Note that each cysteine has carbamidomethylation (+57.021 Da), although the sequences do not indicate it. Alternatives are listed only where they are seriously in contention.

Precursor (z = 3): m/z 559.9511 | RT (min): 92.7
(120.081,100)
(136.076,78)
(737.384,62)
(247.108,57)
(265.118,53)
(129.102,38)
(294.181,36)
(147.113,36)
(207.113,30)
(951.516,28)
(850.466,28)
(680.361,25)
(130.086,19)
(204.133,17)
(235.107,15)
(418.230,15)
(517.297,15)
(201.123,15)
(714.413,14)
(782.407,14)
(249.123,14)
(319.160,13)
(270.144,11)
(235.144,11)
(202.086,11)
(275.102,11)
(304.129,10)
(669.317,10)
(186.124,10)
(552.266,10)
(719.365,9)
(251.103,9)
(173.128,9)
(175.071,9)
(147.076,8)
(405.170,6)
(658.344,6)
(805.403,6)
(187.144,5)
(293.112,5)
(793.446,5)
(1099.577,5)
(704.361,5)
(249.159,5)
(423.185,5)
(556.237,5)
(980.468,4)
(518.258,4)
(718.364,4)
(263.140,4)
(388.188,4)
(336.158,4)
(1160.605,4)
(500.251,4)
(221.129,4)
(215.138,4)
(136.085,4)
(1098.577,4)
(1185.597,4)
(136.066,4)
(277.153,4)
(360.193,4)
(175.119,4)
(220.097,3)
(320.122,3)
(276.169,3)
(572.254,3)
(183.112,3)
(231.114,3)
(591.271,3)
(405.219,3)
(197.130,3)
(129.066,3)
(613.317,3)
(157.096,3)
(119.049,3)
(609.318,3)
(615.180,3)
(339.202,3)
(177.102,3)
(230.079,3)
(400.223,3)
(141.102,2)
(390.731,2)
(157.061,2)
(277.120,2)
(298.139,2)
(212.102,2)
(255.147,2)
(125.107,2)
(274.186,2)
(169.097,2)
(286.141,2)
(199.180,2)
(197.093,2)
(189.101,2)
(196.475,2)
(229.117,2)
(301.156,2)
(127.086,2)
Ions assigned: 120.081 = Imm-F, 136.076 = Imm-Y, 737.384 = y6+, 265.118 = a2+, 129.102 = y1-H2O+, 294.181 = y2+, 147.113 = y1+, 207.113 = int. SF-CO, 951.516 = y8+, 850.466 = y7+, 680.361 = y5+, 130.086 = y1-NH3+, 235.107 = int. SF, 201.123 = int. IS, 249.123 = int. FT, 275.102 = b2-H2O+, 186.124 = int. GK, 552.266 = y4+, 719.365 = y6-H2O+, 173.128 = int. IS-CO, 175.071 = int. SS, 147.076 = int. SS-CO, 187.144 = int. TL-CO, 293.112 = b2+, 1099.577 = y9+ isotope, 423.185 = int. SSFT, 980.468 = b9-H2O+, 388.188 = b3-H2O+, 221.129 = int. FT-CO, 215.138 = int. TL, 1098.577 = y9+, 277.153 = y2-NH3+, 360.193 = y6-H2O++, 276.169 = y2-H2O+, 183.112 = int. IS-H2O, 231.114 = int. FT-H2O, 405.219 = y3-H2O+, 197.130 = int. TL-H2O, 157.061 = int. SS-H2O, 277.120 = int. EF
Top hit: EYISSFTLGKEEFK [50%]; else EYLSSFTLGKEEFK [50%]
The sequence fits with Ile and with Leu.
Neutral mass: 1676.831 Da

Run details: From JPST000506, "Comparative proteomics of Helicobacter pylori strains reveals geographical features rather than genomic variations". Experimental condition: organism: Helicobacter pylori. Protease: trypsin.